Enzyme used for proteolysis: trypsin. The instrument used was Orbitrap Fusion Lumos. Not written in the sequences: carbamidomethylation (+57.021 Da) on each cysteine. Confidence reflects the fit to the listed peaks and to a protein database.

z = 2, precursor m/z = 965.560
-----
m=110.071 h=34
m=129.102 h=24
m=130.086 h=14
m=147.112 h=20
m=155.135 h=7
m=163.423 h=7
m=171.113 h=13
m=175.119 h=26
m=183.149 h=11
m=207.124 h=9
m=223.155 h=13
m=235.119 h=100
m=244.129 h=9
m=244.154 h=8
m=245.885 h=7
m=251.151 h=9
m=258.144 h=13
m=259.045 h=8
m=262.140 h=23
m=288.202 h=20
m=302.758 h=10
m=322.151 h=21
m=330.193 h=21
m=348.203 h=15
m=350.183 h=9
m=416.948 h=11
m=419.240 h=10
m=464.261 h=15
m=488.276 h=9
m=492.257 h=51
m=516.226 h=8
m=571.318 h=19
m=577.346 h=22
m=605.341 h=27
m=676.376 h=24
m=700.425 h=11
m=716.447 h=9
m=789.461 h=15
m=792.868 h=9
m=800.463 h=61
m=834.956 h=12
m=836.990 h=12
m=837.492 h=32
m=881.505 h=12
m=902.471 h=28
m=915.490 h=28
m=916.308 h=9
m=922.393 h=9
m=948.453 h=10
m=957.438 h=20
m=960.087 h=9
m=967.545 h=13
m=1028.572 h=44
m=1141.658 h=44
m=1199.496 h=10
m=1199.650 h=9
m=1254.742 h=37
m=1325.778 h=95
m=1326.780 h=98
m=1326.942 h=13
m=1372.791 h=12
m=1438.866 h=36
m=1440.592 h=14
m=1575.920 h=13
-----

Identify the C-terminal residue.
It is arginine (R).

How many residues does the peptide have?
The peptide has 18 residues.

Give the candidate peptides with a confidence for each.
1. AVSPHIALLIDTKGPEIR 99%

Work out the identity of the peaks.
ion	m/z
immonium H	110.07
b2	171.11
y1	175.12
int PH-CO	207.12
int HI-CO	223.16
int PH	235.12
int HI	251.15
b3	258.14
y2	288.20
int SPH	322.15
int PHI	348.20
int PHIA	419.24
a5	464.26
b5	492.26
y5	571.32
a6	577.35
b6	605.34
b7	676.38
b8	789.46
y7	800.46
y15 2+	836.99
y8	915.49
y9	1028.57
y10	1141.66
y11	1254.74
y12	1325.78
y12 iso1	1326.78
y13	1438.87
y14	1575.92

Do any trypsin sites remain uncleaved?
Cleavage was missed after K13, for a total of 1.